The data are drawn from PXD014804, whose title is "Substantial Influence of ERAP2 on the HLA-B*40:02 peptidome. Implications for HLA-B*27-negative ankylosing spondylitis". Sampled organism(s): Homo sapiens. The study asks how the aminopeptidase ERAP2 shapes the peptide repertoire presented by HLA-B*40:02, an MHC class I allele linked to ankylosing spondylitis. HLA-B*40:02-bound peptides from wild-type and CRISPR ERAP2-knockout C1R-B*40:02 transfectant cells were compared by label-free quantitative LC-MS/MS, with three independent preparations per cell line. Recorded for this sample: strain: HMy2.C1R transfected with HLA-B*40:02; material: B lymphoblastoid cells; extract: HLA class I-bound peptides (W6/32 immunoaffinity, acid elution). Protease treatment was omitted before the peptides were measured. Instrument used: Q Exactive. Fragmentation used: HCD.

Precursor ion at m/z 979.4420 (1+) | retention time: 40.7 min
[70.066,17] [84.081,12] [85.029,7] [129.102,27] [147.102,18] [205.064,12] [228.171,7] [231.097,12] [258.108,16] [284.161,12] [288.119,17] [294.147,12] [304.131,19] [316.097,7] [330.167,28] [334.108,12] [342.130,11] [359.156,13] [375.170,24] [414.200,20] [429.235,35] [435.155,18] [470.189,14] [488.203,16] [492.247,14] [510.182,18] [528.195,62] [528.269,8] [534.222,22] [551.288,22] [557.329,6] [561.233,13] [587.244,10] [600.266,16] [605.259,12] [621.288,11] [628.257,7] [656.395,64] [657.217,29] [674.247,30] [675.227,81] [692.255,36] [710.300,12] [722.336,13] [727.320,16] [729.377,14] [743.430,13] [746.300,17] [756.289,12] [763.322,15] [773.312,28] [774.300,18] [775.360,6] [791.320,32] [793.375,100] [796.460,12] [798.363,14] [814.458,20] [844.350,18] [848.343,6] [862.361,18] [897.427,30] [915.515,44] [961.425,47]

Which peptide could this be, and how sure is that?
QETEGM(ox)VAV (99%)

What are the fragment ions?
b2 = 258.108; int TEG = 288.119; int GM(ox)V = 304.131; int EGM(ox)-H2O = 316.097; int EGM(ox) = 334.108; b3 = 359.156; int GM(ox)VA = 375.170; int TEGM(ox) = 435.155; b4-H2O = 470.189; b4 = 488.203; y5 = 492.247; b5-NH3 = 528.195; y6 = 621.288; b6-CH4SO = 628.257; b6-H2O = 674.247; b6-NH3 = 675.227; b6 = 692.255; y7 = 722.336; b7-CH4SO = 727.320; b7-H2O = 773.312; b7-NH3 = 774.300; b7 = 791.320; b8-CH4SO = 798.363; b8-H2O = 844.350; b8 = 862.361; prec-H2O = 961.425

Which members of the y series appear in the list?
y5, y6 and y7.

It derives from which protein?
HMG domain-containing protein 4 (HMGXB4, Q9UGU5), residues 543 to 551.

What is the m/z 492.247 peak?
The peak at m/z 492.247 comes from y5, that is, the last 5 residues (GMVAV), charge 1+.